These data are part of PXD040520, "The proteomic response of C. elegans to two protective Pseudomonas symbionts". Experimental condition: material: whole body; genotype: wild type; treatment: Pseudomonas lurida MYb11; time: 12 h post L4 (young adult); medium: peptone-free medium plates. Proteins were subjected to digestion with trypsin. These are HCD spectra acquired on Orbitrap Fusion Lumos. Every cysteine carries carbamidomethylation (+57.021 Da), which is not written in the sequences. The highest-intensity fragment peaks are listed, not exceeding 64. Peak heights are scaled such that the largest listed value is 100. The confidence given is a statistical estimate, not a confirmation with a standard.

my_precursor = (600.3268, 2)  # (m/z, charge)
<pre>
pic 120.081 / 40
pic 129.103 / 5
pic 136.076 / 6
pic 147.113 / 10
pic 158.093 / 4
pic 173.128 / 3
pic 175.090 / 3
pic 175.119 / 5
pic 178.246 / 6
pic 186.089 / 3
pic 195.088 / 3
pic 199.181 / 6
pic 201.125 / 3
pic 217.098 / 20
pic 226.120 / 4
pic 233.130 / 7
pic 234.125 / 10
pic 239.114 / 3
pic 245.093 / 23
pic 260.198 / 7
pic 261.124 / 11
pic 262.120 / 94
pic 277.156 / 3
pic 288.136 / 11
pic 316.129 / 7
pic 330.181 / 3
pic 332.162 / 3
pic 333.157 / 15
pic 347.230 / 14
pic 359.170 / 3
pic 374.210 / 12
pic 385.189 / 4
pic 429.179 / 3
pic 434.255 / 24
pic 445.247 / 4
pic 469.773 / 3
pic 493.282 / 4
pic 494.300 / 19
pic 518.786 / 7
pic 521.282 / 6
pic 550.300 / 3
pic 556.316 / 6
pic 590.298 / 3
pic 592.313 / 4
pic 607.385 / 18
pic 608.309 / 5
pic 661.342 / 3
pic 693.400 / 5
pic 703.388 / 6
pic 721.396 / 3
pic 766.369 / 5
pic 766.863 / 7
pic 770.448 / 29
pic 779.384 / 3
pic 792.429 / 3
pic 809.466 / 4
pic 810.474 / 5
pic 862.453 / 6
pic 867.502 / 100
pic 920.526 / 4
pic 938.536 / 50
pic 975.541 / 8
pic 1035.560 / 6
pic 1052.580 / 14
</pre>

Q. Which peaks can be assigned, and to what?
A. y1 +K 147.113; y2 +L 260.198; y3 +S 347.230; y4 +F 494.300; y5 +L 607.385; y6 +Y 770.448; y7 +P 867.502; y7^2 434.255; y8 +A 938.536; y8^2 469.773; y9 +N 1052.580; b2 +FN 262.120; b3 +A 333.157; y1-18 129.103; y8-18 920.526; y9-17 1035.560; b2-17 245.093; b3-17 316.129; a2 234.125; int NA-28 158.093; int SL-28 173.128; int NA 186.089; int SL 201.125; int PY-28 233.130; int PY 261.124; int YL 277.156; int APY 332.162; int PYL 374.210; int APYL 445.247; int PYLFS 608.309; int PYLFSL 721.396; immonium F 120.081; immonium Y 136.076

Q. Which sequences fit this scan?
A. FNAPYLFSLK, 99%

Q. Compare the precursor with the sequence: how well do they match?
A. From the calculated m/z, 600.3266, an error of +0.3 ppm follows.

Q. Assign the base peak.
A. The peak at m/z 867.502 is y7: the last 7 residues (PYLFSLK), charge 1+.

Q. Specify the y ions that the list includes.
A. y1, y2, y3, y4, y5, y6, y7, y8 and y9.

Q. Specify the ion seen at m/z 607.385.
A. You are looking at y5 at m/z 607.385, which corresponds to the last 5 residues (LFSLK), charge 1+.